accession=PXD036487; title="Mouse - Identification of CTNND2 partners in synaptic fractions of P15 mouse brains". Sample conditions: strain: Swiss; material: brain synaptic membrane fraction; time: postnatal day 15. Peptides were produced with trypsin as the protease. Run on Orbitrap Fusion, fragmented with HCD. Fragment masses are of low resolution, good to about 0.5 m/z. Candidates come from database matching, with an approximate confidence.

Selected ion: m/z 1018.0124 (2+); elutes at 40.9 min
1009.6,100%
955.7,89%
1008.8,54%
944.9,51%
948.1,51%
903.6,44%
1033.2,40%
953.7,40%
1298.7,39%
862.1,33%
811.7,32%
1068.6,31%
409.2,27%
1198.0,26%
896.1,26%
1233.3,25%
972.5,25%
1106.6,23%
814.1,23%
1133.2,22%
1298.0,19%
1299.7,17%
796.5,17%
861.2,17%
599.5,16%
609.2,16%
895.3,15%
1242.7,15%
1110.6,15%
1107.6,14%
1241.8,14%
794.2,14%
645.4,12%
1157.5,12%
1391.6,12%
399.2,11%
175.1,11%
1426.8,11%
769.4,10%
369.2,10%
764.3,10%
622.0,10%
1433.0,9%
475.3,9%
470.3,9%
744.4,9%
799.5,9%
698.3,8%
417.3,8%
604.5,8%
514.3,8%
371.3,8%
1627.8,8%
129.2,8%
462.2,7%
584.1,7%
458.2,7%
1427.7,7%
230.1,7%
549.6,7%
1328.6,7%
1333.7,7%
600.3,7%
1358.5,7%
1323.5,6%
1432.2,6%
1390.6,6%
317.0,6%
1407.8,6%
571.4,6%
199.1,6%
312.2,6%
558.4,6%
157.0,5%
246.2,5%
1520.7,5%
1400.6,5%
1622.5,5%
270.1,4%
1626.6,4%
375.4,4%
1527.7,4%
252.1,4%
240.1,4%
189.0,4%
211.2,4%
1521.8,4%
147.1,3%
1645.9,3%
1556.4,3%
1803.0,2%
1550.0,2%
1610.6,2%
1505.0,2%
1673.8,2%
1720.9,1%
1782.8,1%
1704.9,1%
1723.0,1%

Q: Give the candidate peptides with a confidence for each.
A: NDSYEKGPDSVVVHVYVK [99%]

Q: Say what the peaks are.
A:
m/z 1008.8: parent-H2O++
m/z 944.9: b17++
m/z 903.6: y16++
m/z 1298.7: y12
m/z 409.2: y3
m/z 814.1: b15++
m/z 1299.7: y12 isotope
m/z 609.2: b5
m/z 1241.8: y11
m/z 794.2: b7
m/z 645.4: y5
m/z 1426.8: y13
m/z 769.4: y14-H2O++
m/z 764.3: b14++
m/z 744.4: y6
m/z 129.2: y1-H2O
m/z 462.2: b4-H2O
m/z 1427.7: y13 isotope
m/z 230.1: b2
m/z 1390.6: b13
m/z 317.0: b3
m/z 246.2: y2
m/z 1626.6: b15
m/z 1527.7: b14
m/z 147.1: y1

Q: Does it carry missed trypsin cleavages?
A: The number of missed sites is 1: after K6.